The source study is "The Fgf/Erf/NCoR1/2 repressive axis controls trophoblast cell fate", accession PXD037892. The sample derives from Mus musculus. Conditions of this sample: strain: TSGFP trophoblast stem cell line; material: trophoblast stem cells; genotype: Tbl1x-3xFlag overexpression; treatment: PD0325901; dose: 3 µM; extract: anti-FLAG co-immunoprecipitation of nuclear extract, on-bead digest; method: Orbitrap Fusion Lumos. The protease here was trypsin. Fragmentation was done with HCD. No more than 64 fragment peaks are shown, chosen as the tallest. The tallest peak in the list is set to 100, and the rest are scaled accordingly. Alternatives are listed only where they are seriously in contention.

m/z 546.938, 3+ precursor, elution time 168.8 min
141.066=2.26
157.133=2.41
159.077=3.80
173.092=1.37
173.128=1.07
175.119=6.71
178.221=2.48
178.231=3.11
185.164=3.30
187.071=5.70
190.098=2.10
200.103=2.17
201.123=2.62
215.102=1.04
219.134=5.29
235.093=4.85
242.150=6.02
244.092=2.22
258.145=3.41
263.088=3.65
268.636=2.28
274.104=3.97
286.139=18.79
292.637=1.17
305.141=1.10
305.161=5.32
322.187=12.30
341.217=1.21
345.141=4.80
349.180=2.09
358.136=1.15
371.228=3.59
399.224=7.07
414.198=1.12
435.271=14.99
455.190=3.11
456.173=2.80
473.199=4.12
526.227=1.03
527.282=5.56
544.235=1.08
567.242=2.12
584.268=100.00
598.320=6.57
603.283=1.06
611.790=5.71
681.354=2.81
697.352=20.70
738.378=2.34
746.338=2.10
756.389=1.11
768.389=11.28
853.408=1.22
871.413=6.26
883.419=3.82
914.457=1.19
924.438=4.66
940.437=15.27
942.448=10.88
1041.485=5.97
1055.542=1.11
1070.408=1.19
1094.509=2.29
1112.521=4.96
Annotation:
y1 +R: 175.119
y2 +F: 322.187
y3 +I: 435.271
y4 +C[Methylthio]: 584.268
y4(2+): 292.637
y5 +I: 697.352
y5(2+): 349.180
y6 +A: 768.389
y7 +D: 883.419
y8 +G: 940.437
y9 +T: 1041.485
y10 +A: 1112.521
b2 +AD: 187.071
b3 +V: 286.139
b4 +I: 399.224
b5 +Q: 527.282
b6 +A: 598.320
b8 +TG: 756.389
b9 +D: 871.413
b10 +A: 942.448
b11 +I: 1055.542
y2-NH3: 305.161
y4-NH3: 567.242
y10-H2O: 1094.509
y11-H2O(2+): 611.790
b7-H2O: 681.354
b8-H2O: 738.378
b9-H2O: 853.408
b10-H2O: 924.438
a2: 159.077
a3: 258.145
a4: 371.228
a10: 914.457
int AT: 173.092
int QA: 200.103
int DV: 215.102
int IC[Methylthio]-CO: 235.093
int IQ: 242.150
int GDA: 244.092
int IC[Methylthio]: 263.088
int TGD: 274.104
int VIQ: 341.217
int ATGD: 345.141
Best candidate: ADVIQATGDAIC[Methylthio]IFR (confidence 0.99)
Mods: methylthio (MMTS) blocking on C12
Formula: C70H115N19O22S2
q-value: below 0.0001
Protein match: FACT complex subunit SSRP1 (Ssrp1, Q08943)
Taxon: Mus musculus
Measured neutral mass: 1637.792 Da
Order taken from the database: A1-D2